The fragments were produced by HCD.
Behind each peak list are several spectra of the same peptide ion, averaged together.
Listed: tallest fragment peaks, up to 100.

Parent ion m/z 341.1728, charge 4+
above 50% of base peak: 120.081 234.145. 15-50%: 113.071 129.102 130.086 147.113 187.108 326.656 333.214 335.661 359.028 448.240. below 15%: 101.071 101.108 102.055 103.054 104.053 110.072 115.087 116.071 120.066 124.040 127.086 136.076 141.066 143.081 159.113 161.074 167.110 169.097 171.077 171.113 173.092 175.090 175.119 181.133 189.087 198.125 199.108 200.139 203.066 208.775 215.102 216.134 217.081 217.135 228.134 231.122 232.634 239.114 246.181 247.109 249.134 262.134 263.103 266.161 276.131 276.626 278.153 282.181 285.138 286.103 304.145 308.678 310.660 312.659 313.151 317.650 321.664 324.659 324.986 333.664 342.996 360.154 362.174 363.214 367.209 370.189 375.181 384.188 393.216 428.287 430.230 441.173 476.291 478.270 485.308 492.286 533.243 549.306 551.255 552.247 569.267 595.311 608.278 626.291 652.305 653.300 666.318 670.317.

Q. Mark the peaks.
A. 101.108 = a(1)+, 110.072 = imm H, 120.081 = imm F, 129.102 = y(1)-H2O+, 130.086 = y(1)-NH3+, 147.113 = y(1)+, 159.113 = internal-VS-CO, 167.110 = y(3)++, 169.097 = internal-VS-H2O, 171.077 = internal-TS-H2O, 171.113 = internal-TP-CO, 187.108 = internal-VS, 189.087 = internal-TS, 199.108 = internal-TP, 203.066 = internal-SD, 215.102 = internal-DV, 216.134 = y(2)-H2O+, 217.081 = internal-DT, 217.135 = y(2)-H2O+ M+1, 234.145 = y(2)+, 239.114 = internal-HT, 249.134 = b(2)-NH3+, 263.103 = internal-FD, 266.161 = b(2)+, 276.131 = b(5)-H2O++, 276.626 = b(5)-NH3++, 285.138 = b(5)++, 326.656 = b(6)-H2O++, 333.214 = y(3)+, 335.661 = b(6)++, 360.154 = internal-PFD, 362.174 = internal-FDV, 367.209 = b(3)+, 375.181 = b(7)-H2O++, 384.188 = b(7)++, 430.230 = y(4)-H2O+, 441.173 = internal-HTSD, 448.240 = y(4)+, 551.255 = b(5)-H2O+, 569.267 = b(5)+, 595.311 = y(5)+, 652.305 = b(6)-H2O+, 653.300 = b(6)-H2O+ M+1, 670.317 = b(6)+

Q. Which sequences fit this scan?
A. KHTSDTPFDVSK
P(correct): 99%

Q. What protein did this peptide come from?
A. L-asparaginase 2 (ansB, P00805), residues 218 to 229.

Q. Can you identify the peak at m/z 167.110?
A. The ion y(3)++ accounts for m/z 167.110: the last 3 residues (VSK), charge 2+.